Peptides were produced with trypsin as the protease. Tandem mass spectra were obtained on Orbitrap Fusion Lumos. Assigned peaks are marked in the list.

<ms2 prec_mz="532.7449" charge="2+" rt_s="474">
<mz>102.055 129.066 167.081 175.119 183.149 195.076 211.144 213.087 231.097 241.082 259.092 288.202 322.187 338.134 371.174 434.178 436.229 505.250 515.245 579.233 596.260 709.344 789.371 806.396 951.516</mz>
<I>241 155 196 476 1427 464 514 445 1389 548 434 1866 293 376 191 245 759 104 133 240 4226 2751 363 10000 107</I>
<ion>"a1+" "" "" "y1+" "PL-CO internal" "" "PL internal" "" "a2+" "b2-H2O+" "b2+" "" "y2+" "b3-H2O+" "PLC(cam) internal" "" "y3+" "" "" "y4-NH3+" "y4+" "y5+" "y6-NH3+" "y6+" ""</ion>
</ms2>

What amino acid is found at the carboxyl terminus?
R = arginine.

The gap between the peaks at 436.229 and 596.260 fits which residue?
Spacing 160.031 -> cysteine (C) with carbamidomethylation, residue mass 160.031.

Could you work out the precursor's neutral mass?
Result 1063.475 Da; calc: (m/z − 1.00728) × 2.

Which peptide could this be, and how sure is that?
- EEPLC(cam)NFR	very high

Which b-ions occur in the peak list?
b2.